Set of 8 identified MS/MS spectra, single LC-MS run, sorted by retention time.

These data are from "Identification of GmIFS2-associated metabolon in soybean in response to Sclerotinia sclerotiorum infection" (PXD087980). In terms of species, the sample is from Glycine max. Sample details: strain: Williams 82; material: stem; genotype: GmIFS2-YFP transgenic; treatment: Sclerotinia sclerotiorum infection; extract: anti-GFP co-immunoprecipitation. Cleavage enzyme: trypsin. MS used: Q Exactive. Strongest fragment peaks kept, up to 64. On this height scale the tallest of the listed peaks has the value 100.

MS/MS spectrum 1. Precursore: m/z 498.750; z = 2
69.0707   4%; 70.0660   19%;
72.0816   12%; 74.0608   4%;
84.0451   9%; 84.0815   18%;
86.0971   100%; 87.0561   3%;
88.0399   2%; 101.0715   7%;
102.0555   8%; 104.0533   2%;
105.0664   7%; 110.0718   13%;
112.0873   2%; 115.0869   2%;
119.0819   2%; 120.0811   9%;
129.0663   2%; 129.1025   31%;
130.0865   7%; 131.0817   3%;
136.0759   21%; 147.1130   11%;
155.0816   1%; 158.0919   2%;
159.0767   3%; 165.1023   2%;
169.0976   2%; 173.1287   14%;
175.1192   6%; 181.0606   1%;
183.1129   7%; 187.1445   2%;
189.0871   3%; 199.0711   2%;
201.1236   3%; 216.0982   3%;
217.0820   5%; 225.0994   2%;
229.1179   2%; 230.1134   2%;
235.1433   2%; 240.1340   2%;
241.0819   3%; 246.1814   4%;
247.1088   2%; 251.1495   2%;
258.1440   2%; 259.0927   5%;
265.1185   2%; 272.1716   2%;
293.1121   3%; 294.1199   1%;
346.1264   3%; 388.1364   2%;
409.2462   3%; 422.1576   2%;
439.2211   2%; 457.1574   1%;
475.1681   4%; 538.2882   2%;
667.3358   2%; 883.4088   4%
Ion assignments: {"147.1130": "y(1) +K", "246.1814": "y(2) +V", "409.2462": "y(3) +Y", "538.2882": "y(4) +E", "667.3358": "y(5) +E", "883.4088": "y(7) +SE", "201.1236": "b(2) +IS", "129.1025": "y(1)-18", "130.0865": "y(1)-17", "183.1129": "b(2)-18", "173.1287": "a(2)", "189.0871": "int SE-28", "199.0711": "int SE-18", "217.0820": "int SE", "241.0819": "int EE-18", "259.0927": "int EE", "265.1185": "int EY-28", "293.1121": "int EY", "346.1264": "int SEE", "388.1364": "int EEE", "422.1576": "int EEY", "475.1681": "int SEEE", "72.0816": "immonium V", "84.0451": "immonium E-18", "84.0815": "immonium K-17", "86.0971": "immonium L/I", "102.0555": "immonium E", "136.0759": "immonium Y"}
Candidates:
#1 ISEEEYVK (confidence 0.99)
Calculated monoisotopic mass: 995.4811 Da
Explained intensity: 70%
Residues the ladder does not order: none

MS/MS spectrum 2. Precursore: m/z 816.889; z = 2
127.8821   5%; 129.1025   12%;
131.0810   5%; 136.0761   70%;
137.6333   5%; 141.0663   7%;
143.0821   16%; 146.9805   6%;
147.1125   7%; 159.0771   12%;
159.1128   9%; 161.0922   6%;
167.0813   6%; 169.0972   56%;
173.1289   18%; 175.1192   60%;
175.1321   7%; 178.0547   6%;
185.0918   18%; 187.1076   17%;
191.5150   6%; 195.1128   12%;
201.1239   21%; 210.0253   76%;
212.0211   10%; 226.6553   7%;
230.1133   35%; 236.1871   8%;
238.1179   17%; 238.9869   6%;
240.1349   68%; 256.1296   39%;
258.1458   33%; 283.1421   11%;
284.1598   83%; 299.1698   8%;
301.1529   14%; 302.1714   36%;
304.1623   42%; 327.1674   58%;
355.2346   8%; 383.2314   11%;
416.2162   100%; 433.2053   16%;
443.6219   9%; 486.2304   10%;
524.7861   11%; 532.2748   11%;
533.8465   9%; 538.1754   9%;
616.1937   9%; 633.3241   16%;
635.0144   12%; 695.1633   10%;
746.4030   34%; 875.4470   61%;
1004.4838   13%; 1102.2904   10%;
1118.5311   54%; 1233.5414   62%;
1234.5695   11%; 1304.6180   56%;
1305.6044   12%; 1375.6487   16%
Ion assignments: {"175.1192": "y(1) +R", "304.1623": "y(2) +E", "433.2053": "y(3) +E", "532.2748": "y(4) +V", "633.3241": "y(5) +T", "746.4030": "y(6) +L", "875.4470": "y(7) +E", "1004.4838": "y(8) +E", "1118.5311": "y(9) +N", "1233.5414": "y(10) +D", "1304.6180": "y(11) +A", "1375.6487": "y(12) +A", "187.1076": "b(2) +VS", "258.1458": "b(3) +A", "169.0972": "b(2)-18", "240.1349": "b(3)-18", "159.1128": "a(2)", "131.0810": "int SA-28", "141.0663": "int SA-18", "143.0821": "int AA", "159.0771": "int SA", "173.1289": "int TV-28", "201.1239": "int TV", "230.1133": "int SAA", "301.1529": "int SAAA"}
Candidates:
#1 VSAAADNEELTVEER (confidence 0.99)
Calculated monoisotopic mass: 1631.7639 Da
Explained intensity: 50%
Residues the ladder does not order: V1-S2

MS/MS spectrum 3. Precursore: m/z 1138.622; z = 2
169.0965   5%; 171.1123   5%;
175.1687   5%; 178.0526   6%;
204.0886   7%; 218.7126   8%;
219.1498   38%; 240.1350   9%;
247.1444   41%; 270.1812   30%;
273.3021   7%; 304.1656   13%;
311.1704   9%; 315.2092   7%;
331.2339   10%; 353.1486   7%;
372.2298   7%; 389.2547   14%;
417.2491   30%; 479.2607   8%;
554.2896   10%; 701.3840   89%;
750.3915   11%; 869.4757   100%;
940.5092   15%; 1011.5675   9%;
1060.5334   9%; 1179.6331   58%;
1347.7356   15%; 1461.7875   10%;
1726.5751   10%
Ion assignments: {"331.2339": "y(3) +LAK", "701.3840": "y(7)", "869.4757": "y(9) +PA", "940.5092": "y(10) +A", "1179.6331": "y(13) +PAA", "1347.7356": "y(15) +PA", "1461.7875": "y(17) +GG", "247.1444": "b(2) +VF", "219.1498": "a(2)", "169.0965": "int PA", "171.1123": "int GL", "240.1350": "int APA", "270.1812": "int VGL", "304.1656": "int FVG", "311.1704": "int APAA", "417.2491": "int FVGL", "479.2607": "int PAPAAA"}
Candidates:
#1 VFVGLPTTGGPAPAAAPAPGSELAK (confidence 0.90)
Calculated monoisotopic mass: 2275.2212 Da
Explained intensity: 80%
Residues the ladder does not order: V1-F2, V3-T8, P11-A12, P13-A15, P17-A18, P19-E22, L23-K25

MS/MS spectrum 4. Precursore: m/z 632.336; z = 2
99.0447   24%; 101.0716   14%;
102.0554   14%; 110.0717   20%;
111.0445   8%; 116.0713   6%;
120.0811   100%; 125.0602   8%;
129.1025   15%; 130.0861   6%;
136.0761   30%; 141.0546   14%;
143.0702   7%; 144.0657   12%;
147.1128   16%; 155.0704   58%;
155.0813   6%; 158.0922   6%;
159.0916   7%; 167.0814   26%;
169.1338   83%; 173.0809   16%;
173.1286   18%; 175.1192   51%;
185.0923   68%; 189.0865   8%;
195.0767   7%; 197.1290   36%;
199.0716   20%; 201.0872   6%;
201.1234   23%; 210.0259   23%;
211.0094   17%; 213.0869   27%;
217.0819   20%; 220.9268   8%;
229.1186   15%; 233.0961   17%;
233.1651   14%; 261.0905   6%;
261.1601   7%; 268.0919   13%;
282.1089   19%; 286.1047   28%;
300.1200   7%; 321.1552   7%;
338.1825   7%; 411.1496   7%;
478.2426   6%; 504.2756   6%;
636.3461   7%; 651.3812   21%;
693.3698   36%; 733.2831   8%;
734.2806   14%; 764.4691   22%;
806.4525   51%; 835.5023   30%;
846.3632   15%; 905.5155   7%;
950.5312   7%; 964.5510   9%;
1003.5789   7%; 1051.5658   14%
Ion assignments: {"175.1192": "y(1) +R", "338.1825": "y(2) +Y", "651.3812": "y(5) +SIL", "764.4691": "y(6) +I", "835.5023": "y(7) +A", "964.5510": "y(8) +E", "1051.5658": "y(9) +S", "213.0869": "b(2) +DP", "300.1200": "b(3) +S", "158.0922": "y(1)-17", "321.1552": "y(2)-17", "195.0767": "b(2)-18", "282.1089": "b(3)-18", "411.1496": "b(4)-18", "185.0923": "a(2)", "102.0554": "immonium E", "136.0761": "immonium Y"}
Candidates:
#1 DPSEAISILYR (confidence 0.99)
Calculated monoisotopic mass: 1262.6507 Da
Explained intensity: 28%
Residues the ladder does not order: D1-P2, S7-L9

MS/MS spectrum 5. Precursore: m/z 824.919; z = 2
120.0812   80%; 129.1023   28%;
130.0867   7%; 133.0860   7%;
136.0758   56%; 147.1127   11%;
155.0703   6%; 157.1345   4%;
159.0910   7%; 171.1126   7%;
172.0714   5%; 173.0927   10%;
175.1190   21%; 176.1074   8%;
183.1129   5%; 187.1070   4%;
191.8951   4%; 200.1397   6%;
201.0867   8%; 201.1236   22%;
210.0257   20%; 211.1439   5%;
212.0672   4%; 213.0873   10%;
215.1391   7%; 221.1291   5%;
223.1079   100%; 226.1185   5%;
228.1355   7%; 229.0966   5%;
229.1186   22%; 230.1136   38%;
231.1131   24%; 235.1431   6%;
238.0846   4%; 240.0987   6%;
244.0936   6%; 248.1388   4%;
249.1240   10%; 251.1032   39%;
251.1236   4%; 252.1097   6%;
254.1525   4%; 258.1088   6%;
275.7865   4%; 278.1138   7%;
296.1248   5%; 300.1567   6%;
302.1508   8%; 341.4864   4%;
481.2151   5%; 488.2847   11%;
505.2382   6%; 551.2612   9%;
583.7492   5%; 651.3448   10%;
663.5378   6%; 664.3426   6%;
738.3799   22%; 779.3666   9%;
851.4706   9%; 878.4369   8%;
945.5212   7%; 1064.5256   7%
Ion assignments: {"147.1127": "y(1) +K", "488.2847": "y(4) +NNL", "651.3448": "y(5) +Y", "738.3799": "y(6) +S", "851.4706": "y(7) +L", "251.1032": "b(2) +SY", "129.1023": "y(1)-18", "130.0867": "y(1)-17", "481.2151": "b(4)-18", "223.1079": "a(2)", "173.0927": "int TA", "183.1129": "int LS-18", "200.1397": "int NL-28", "201.1236": "int LS", "221.1291": "int FT-28", "228.1355": "int NL", "229.1186": "int LD", "231.1131": "int FT-18", "249.1240": "int FT", "278.1138": "int YN", "300.1567": "int ALD", "505.2382": "int YNNL", "120.0812": "immonium F", "136.0758": "immonium Y"}
Candidates:
#1 SYFTALDLSYNNLK (confidence 0.90)
Calculated monoisotopic mass: 1647.8144 Da
Explained intensity: 63%
Residues the ladder does not order: S1-Y2, F3-D7, N11-L13

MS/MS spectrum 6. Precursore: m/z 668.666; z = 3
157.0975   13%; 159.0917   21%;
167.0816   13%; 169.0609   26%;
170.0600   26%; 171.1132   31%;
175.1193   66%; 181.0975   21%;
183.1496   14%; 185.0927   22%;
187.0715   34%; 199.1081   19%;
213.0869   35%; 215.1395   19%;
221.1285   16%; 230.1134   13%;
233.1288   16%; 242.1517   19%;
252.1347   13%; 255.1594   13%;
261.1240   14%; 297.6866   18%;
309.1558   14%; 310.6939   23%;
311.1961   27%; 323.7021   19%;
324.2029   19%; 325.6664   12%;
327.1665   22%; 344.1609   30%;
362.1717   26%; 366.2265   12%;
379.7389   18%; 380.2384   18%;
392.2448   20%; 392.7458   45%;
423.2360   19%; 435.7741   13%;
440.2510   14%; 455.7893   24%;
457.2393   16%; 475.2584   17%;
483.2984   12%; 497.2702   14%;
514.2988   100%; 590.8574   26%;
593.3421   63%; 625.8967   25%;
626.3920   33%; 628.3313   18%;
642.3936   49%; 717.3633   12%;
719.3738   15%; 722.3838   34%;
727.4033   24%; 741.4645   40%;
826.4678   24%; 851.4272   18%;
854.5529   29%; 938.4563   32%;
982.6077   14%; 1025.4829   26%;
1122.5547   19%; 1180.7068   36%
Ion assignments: {"175.1193": "y(1) +R", "423.2360": "y(3) +TF", "593.3421": "y(5) +GL", "722.3838": "y(6) +E", "851.4272": "y(7) +E", "938.4563": "y(8) +S", "1025.4829": "y(9) +S", "1122.5547": "y(10) +P", "719.3738": "b(6)"}
Candidates:
#1 MPYTLLYPSSEEGLTFR (confidence 0.99)
Calculated monoisotopic mass: 2002.9710 Da
Explained intensity: 19%
Residues the ladder does not order: M1-L6, G13-L14, T15-F16

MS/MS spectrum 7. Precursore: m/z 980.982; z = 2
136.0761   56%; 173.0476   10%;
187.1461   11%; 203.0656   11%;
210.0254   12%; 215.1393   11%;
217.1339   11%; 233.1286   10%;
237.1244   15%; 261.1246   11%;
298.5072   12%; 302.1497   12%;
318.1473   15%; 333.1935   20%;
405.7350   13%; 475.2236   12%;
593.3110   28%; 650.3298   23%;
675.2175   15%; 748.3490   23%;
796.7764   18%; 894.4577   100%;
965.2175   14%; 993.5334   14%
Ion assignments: {"333.1935": "y(2) +WK", "593.3110": "y(4) +PY", "650.3298": "y(5) +G", "894.4577": "y(7) +PF", "993.5334": "y(8) +V", "215.1393": "b(2) +LT", "475.2236": "b(4)-18", "748.3490": "b(7)-18", "187.1461": "a(2)", "203.0656": "int DS", "233.1286": "int PY-28", "261.1246": "int PY", "302.1497": "int PFG", "318.1473": "int GPY", "136.0761": "immonium Y"}
Candidates:
#1 LTYDSSVAMVPFGPYWK (confidence 0.90)
Calculated monoisotopic mass: 1959.9441 Da
Explained intensity: 75%
Residues the ladder does not order: L1-T2, Y3-M9, P11-F12, P14-Y15, W16-K17

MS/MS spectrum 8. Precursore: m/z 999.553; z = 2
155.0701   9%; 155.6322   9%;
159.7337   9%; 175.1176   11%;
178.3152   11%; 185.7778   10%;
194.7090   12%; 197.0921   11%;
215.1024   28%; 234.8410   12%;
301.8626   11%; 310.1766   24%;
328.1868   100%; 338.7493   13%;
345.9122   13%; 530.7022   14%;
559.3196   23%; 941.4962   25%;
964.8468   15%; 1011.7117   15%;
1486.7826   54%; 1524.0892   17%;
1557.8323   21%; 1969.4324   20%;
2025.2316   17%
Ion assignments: {"175.1176": "y(1) +R", "559.3196": "y(5)", "941.4962": "y(9)", "1486.7826": "y(14)", "1557.8323": "y(15) +A", "215.1024": "b(2) +(ac)-AT", "328.1868": "b(3) +L", "197.0921": "b(2)-18", "310.1766": "b(3)-18"}
Candidates:
#1 (ac)-ATLIAPITFSPGLDAEALR (confidence 0.90)
Calculated monoisotopic mass: 1997.0833 Da
Explained intensity: 59%
Residues the ladder does not order: A1-T2, P6-S10, P11-D14, A15-L18